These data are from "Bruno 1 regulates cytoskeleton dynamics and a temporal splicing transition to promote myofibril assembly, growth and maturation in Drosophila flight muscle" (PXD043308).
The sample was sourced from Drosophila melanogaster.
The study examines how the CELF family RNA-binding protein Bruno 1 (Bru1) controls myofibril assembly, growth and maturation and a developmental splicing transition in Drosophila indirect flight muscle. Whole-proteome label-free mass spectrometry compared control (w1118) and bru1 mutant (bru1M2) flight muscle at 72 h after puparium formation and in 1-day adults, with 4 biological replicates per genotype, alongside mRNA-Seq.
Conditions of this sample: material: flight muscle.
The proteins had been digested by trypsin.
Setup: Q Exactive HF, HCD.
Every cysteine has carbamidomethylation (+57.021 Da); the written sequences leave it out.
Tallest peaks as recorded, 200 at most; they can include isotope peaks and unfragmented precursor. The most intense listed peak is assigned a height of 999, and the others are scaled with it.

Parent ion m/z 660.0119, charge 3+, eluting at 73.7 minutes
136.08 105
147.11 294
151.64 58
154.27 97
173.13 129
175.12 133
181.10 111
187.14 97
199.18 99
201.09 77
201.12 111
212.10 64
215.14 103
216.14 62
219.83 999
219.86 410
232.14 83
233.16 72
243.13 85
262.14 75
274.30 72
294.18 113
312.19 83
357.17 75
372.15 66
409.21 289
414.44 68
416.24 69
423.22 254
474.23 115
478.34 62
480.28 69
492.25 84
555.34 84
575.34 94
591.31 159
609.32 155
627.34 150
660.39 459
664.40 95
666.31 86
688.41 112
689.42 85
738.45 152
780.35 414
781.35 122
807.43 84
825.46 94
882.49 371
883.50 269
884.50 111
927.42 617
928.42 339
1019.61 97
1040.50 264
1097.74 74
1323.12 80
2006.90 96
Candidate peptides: {"EPLTSVPTILFNEQFDK": "99%"}
Calculated mass: 1977.0095 Da | Mass error: +2.2 ppm | Explained intensity: 35% | Cleavages seen: 8 of 16 | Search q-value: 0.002 | Protein: GILT-like protein 1 (GILT1, Q95RA9) | Observed mass: 1977.014 Da | Order not fixed by the main ion series: E1-V6, P7-I9, E13-Q14
Matched peaks: 147.11 = y1 | 262.14 = y2 | 312.19 = a3 | 409.21 = y3 | 423.22 = b4-H2O | 609.32 = b6-H2O | 627.34 = b6 | 666.31 = y5 | 780.35 = y6 | 781.35 = y6 M+1 | 807.43 = b8-H2O | 927.42 = y7 | 928.42 = y7 M+1 | 1040.50 = y8